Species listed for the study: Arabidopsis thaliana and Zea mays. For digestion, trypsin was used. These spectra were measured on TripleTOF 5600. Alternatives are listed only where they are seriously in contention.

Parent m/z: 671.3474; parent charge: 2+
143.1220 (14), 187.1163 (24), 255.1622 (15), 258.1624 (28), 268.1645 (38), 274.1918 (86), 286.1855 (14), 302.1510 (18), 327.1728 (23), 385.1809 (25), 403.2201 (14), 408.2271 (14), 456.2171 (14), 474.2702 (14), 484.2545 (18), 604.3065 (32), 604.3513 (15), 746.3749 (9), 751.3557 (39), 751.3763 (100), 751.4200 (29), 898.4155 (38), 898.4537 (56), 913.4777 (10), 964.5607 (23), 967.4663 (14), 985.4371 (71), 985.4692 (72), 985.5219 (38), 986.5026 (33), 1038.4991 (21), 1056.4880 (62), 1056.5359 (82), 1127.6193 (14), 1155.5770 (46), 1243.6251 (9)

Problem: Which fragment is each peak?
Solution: 274.1918 = y2, 604.3065 = y5, 751.3763 = y6, 898.4537 = y7, 985.4692 = y8, 1056.4880 = y9, 1155.5770 = y10, 286.1855 = b3, 967.4663 = y8-H2O, 484.2545 = y8-H2O(2+), 1038.4991 = y9-H2O, 268.1645 = b3-H2O

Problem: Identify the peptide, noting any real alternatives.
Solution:
  VSVASFFNTDVR | confident

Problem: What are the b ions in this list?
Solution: b3.

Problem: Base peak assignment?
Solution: It is y6 at m/z 751.3763: the last 6 residues (FNTDVR), charge 1+.

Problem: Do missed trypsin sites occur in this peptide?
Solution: No.

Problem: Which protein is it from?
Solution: DIBOA-glucoside dioxygenase BX6 (BX6, Q84TC2, Zea mays), residues 318 to 329 (shared; other genes: 2).